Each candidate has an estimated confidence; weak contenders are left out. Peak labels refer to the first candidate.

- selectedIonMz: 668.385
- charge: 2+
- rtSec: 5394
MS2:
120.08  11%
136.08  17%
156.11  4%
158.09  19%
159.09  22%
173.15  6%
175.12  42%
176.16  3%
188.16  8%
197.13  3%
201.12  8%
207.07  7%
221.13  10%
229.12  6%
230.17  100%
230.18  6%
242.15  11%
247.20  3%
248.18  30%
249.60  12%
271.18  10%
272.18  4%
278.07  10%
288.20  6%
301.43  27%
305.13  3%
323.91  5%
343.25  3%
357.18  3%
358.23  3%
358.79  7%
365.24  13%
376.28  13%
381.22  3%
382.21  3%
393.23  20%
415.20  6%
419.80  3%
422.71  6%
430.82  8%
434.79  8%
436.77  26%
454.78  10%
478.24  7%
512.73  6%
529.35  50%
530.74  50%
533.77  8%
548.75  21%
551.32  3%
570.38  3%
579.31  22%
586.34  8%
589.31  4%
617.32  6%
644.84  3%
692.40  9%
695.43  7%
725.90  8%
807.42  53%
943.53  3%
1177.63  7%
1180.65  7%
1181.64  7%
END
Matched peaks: 175.12 is y1 +R, 288.20 is y2 +L, 529.35 is y4 +IQ, 943.53 is y7 +WID, 393.23 is b1 +(tmt)-Y, 579.31 is b2 +W, 692.40 is b3 +I, 807.42 is b4 +D, 158.09 is y1-NH3, 271.18 is y2-NH3, 365.24 is a1, 551.32 is a2, 357.18 is int(DIQ), 415.20 is int(WID), 136.08 is Y immonium, 159.09 is W immonium, 230.17 is intact tag
Sequence: (tmt)-YWIDIQLR 99%
Mods: a TMT 6/10/11-plex tag on the N-terminus | Explained intensity: 49% | Cleavages seen: 6 of 7 | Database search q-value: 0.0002 | Species: Mus musculus | Neutral mass: 1334.755 Da

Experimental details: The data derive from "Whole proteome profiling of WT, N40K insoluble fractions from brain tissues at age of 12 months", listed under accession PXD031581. The biological material was derived from Mus musculus. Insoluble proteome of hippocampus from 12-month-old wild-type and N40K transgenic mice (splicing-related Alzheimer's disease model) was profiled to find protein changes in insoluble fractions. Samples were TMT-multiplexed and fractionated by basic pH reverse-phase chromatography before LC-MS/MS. Proteins were cut into peptides with trypsin. Acquisition details: instrument Q Exactive HF, fragmentation HCD.